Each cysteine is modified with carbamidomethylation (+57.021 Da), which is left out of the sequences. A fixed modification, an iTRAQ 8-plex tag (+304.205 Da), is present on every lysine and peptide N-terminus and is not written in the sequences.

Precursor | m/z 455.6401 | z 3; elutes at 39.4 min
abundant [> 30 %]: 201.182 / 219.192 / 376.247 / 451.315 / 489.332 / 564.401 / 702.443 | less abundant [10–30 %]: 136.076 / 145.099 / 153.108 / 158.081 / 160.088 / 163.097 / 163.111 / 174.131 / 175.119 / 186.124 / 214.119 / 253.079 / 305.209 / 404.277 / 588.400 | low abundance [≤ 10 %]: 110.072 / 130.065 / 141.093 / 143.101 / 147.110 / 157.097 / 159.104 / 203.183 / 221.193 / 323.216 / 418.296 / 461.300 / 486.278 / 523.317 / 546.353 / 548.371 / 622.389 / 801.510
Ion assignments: y1 +K 451.315, y2 +I 564.401, b1 +A 376.247, b2 +L 489.332, b3 +V 588.400, b4 +N 702.443, b5 +V 801.510, int VN-CO 186.124, int VN 214.119, whole tag 305.209
Best match: ALVNVIK [99%]
PTMs: only the fixed ones
Theoretical neutral mass: 1363.9012 Da
Mass error: -2.0 ppm
Explained intensity: 50%
Cleavages seen: 6 of 6
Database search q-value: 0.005
Protein match: DnaJ-like protein subfamily C member 13 (C7M84_023836, A0A423U2R8)
Location: 1231-1237
Order not fixed by the main ion series: none

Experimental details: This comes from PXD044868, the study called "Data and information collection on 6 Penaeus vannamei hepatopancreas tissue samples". The origin of the sample is Penaeus vannamei. Conditions of this sample: material: hepatopancreas; treatment: white spot syndrome virus infection; time: 12 h post infection. Digested with trypsin. Acquisition instrument: Q Exactive HF.